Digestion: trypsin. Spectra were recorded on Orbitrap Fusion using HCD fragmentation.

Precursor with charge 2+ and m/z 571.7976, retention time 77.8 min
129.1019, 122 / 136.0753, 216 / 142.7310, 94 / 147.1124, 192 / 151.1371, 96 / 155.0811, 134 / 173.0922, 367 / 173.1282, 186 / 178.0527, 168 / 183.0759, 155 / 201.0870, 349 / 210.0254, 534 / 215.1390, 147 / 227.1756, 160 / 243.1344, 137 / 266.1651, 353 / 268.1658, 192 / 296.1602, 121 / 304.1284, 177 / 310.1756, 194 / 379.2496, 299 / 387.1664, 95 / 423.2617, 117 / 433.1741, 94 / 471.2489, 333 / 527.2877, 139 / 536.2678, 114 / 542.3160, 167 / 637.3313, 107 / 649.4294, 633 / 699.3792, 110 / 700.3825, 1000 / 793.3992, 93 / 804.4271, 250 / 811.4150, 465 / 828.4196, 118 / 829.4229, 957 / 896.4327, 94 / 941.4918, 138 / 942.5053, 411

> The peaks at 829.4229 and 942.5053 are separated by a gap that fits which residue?
The spacing of 113.0824 matches leucine or isoleucine (L/I), whose residue mass is 113.0841.

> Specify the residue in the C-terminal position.
K, lysine.

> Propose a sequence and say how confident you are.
{"EAIEGTYIDK(+4.03)": "99%"}

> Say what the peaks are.
immonium Y 136.0753 | y(1) 151.1371 | a(2) 173.0922 | b(2)-18 183.0759 | b(2) 201.0870 | internal IE-28 215.1390 | internal IE 243.1344 | y(2) 266.1651 | b(3)-18 296.1602 | y(3) 379.2496 | y(4) 542.3160 | y(6) 700.3825 | y(7)-18 811.4150 | y(7) 829.4229 | y(8) 942.5053